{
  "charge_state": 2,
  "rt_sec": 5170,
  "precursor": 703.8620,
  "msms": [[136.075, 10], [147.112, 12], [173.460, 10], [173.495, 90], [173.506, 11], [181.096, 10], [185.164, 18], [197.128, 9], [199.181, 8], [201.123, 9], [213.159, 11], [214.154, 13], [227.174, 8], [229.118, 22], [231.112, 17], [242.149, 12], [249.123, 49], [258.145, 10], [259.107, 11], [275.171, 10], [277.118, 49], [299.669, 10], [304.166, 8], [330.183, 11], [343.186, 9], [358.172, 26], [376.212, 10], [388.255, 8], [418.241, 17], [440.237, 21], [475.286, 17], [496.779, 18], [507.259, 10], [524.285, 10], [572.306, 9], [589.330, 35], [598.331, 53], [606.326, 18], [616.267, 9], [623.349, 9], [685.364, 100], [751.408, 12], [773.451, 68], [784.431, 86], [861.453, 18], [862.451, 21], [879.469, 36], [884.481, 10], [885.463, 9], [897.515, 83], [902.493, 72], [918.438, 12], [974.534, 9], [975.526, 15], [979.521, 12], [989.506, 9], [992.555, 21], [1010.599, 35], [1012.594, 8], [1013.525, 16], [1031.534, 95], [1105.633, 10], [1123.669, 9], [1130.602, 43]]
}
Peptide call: EFVEEALNSLQK (99%)
Modified residues: none
Chemical formula: C62H99N15O22
Precursor mass error: +0.4 ppm
Backbone bonds with an ion: 9 of 11
Observed mass: 1405.709 Da
Stretches of unproven order: E1-F2, A6-L7
Peak assignments:
- y1, 147.112
- a2, 249.123
- y2-NH3, 258.145
- b2-H2O, 259.107
- y2, 275.171
- b2, 277.118
- b3-H2O, 358.172
- y3, 388.255
- y4, 475.286
- y5-NH3, 572.306
- y5, 589.330
- y7, 773.451
- y8-H2O, 884.481
- y8-NH3, 885.463
- y8, 902.493
- y9-H2O, 1013.525
- y9, 1031.534
- y10, 1130.602

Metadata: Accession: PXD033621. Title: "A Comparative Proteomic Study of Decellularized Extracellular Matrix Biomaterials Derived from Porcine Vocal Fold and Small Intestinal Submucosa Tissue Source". The sample analysed here came from Sus scrofa. The sample: material: vocal fold; treatment: decellularized. The proteins were cleaved with trypsin. Acquisition was done on Orbitrap Fusion.